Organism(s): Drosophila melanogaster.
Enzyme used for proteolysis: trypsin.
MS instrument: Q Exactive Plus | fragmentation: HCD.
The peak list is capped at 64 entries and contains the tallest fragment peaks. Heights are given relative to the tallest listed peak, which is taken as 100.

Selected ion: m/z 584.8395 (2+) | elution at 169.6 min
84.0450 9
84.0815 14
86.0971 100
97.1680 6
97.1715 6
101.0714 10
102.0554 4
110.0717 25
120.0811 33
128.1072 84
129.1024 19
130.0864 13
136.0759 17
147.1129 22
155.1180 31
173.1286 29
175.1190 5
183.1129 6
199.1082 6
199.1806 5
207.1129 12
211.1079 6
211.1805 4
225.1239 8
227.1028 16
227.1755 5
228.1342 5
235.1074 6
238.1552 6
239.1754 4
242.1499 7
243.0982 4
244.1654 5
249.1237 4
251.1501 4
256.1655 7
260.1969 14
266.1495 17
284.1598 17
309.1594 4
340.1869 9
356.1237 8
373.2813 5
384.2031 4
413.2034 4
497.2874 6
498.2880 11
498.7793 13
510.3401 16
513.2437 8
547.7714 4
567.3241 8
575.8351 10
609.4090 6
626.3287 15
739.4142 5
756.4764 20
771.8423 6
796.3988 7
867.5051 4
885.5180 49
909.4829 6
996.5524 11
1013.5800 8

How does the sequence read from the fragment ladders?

For the precursor at m/z 584.8395 in charge state 2+, the neutral mass is 1167.664 Da.

The y ladder begins at 19.018 (water plus a proton) and is read from the C-terminus:
y1 147.1129: +128.0951 = K
y2 260.1969: +113.0840 = L/I
y3 373.2813: +113.0844 = L/I
y4 510.3401: +137.0588 = H
y5 609.4090: +99.0689 = V
y6 756.4764: +147.0674 = F
y7 885.5180: +129.0416 = E
y8 1013.5800: +128.0620 = Q
Spacing between the final y ion and MH+: 155.09 = L/I with the terminal +42.01

Start at 1.007 (a proton) and follow the b series from the N-terminus:
b? 284.1598: +283.1525 = residues left unassigned
b? 413.2034: +129.0436 = E
b? 796.3988: +383.1954 = residues left unassigned
b? 909.4829: +113.0841 = L/I
Gap from the last b ion to MH+ - H2O: 241.18 = tentatively K + L/I, order unknown

The matching sequence is [Acetyl]-LQEFVHILK, which has a calculated mass of 1167.665 Da. Telling L from I takes more than these masses.

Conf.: 0.85
Assignments: y1 147.1129 | y2 260.1969 | y3 373.2813 | y4 510.3401 | y5 609.4090 | y6 756.4764 | y7 885.5180 | y8 1013.5800 | b2 284.1598 | b3 413.2034 | b6 796.3988 | b7 909.4829 | y1-H2O 129.1024 | y1-NH3 130.0864 | y7-H2O 867.5051 | y8-NH3 996.5524 | y8-H2O 2+ 498.2880 | y8-NH3 2+ 498.7793 | b2-H2O 266.1495 | a1 128.1072 | a2 256.1655 | prec-H2O 2+ 575.8351 | IL-CO internal 199.1806 | IL internal 227.1755 | HI internal 251.1501 | FVH internal 384.2031 | FVHI internal 497.2874 | EFVH internal 513.2437 | imm. E-H2O 84.0450 | imm. K-NH3 84.0815 | imm. L/I 86.0971 | imm. Q 101.0714 | imm. E 102.0554 | imm. H 110.0717 | imm. F 120.0811